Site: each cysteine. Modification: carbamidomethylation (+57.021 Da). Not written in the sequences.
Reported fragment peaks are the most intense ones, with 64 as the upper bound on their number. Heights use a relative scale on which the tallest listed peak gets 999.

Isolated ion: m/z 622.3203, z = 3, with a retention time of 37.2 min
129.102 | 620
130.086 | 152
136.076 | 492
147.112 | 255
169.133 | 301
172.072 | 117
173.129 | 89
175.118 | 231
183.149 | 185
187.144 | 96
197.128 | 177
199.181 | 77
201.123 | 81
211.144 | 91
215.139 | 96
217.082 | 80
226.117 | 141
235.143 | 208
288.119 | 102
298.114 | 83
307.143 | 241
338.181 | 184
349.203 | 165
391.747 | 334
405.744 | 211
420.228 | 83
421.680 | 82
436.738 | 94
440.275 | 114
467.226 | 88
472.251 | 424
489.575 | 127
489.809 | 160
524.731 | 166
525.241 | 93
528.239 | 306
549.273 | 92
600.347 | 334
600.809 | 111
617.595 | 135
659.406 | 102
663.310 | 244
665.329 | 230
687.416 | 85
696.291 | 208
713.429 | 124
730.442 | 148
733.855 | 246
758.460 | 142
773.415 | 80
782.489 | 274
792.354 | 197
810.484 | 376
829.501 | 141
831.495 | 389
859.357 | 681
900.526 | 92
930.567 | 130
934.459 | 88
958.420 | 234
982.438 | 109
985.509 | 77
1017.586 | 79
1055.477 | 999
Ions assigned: 175.118 y(1); 338.181 y(2); 467.226 y(3); 696.291 y(5); 859.357 y(6); 958.420 y(7); 1055.477 y(8); 528.239 y(8)²⁺; 472.251 b(4); 600.347 b(5); 349.203 b(6)²⁺; 810.484 b(7); 405.744 b(7)²⁺; 782.489 a(7); 136.076 Imm-Y
Assignment: RSLDKPLPVYNDEYR 0.90
Formula: C83H129N23O26 | Theoretical neutral mass: 1863.9479 Da | Bond coverage: 10 of 14 | From protein: La protein homolog (100121050, A0A7M7IYU5) | Organism: Nasonia vitripennis | Measured neutral mass: 1863.939 Da | Order taken from the database: R1-D4, N11-D12

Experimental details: The sample was prepared from Nasonia vitripennis. The proteins underwent trypsin digestion. Instrument of acquisition: Q Exactive HF.